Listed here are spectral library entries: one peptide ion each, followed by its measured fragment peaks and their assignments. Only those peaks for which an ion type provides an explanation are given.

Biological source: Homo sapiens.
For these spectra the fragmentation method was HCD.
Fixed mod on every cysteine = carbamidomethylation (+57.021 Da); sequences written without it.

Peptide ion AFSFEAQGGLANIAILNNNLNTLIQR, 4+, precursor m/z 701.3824
120.08	23	imm. F
175.12	19	y1+
191.12	26	a2+
219.11	18	b2+
228.14	15	int. GGL
288.14	8	b3-H2O+
299.17	17	int. LAN
303.18	23	y2+
306.15	10	b3+
416.27	37	y3+
456.22	9	int. LNNN
529.35	22	y4+
630.40	38	y5+
653.30	17	b6+
726.43	12	y6-H2O+
727.42	12	y6-NH3+
744.44	100	y6+
857.53	22	y7+
895.40	15	b9+
971.57	18	y8+
1008.49	12	b10+
1182.63	12	y10-NH3+
1193.56	18	b12+
1199.66	14	y10+
1312.75	9	y11+
Reliability: 99%

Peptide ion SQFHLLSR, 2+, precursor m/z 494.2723
110.07	14	imm. H
120.08	5	imm. F
158.09	2	y1-NH3+
175.12	16	y1+
188.10	1	a2+
198.09	6	b2-H2O+
199.07	13	b2-NH3+
216.10	98	b2+
223.16	2	int. HL-CO
245.12	3	y2-NH3+
251.15	7	int. HL
257.14	7	int. FH-CO
262.15	23	y2+
285.14	16	int. FH
313.19	6	y5++
345.16	1	b3-H2O+
363.17	11	b3+
364.24	1	int. HLL
375.24	46	y3+
386.73	8	y6++
398.22	8	int. FHL
442.24	1	y7-NH3++
471.29	3	y4-NH3+
472.23	8	a4+
488.32	75	y4+
500.23	14	b4+
585.31	5	a5+
595.29	1	b5-H2O+
607.36	2	y5-H2O+
608.35	2	y5-NH3+
613.31	14	b5+
625.38	76	y5+
726.39	6	b6+
755.43	2	y6-NH3+
772.45	100	y6+
Reliability: 99%

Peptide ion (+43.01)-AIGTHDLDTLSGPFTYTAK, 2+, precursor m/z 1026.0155
110.07	100	imm. H
129.10	55	y1-H2O+
130.09	32	y1-NH3+
136.08	62	imm. Y
147.11	57	y1+
155.08	23	int. GP
200.14	16	a2+
217.13	26	int. PF-CO
218.15	55	y2+
228.13	19	b2+
237.12	16	int. TY-CO
239.11	11	int. TH
245.13	15	int. PF
253.09	35	int. HD
265.12	13	int. TY
285.16	32	b3+
302.15	15	int. GPF
319.20	74	y3+
328.16	30	int. PFT-H2O
346.18	13	int. PFT
368.19	11	b4-H2O+
411.16	29	int. GTHD
481.20	16	int. HDLD
482.26	55	y4+
505.25	14	b5-H2O+
583.31	37	y5+
638.29	38	b6+
751.37	11	b7+
827.43	28	y7+
866.40	15	b8+
884.45	25	y8+
949.43	18	b9-H2O+
967.44	14	b9+
971.48	34	y9+
1062.52	19	b10-H2O+
1084.56	17	y10+
1185.61	24	y11+
1206.58	13	b12-H2O+
1224.58	17	b12+
1300.65	16	y12+
Reliability: 99%

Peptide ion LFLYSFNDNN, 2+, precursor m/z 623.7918
120.08	42	imm. F
133.06	26	y1+
136.08	8	imm. Y
207.11	10	int. SF-CO
230.08	24	y2-NH3+
233.17	67	a2+
235.11	8	int. SF
247.10	10	y2+
249.16	9	int. LY-CO
251.10	4	int. YS
261.16	100	b2+
262.12	5	int. FN
277.16	7	int. LY
344.12	7	y3-H2O+
345.10	8	y3-NH3+
346.18	7	int. LYS-H2O
349.15	5	int. SFN
362.13	3	y3+
364.19	5	int. LYS
374.24	33	b3+
377.15	4	int. FND
424.22	6	int. FLY
459.15	14	y4-NH3+
464.18	9	int. SFND
476.18	5	y4+
511.26	3	int. FLYS
606.22	6	y5-NH3+
693.25	8	y6-NH3+
710.27	2	y6+
969.40	2	y8-NH3+
Reliability: 99%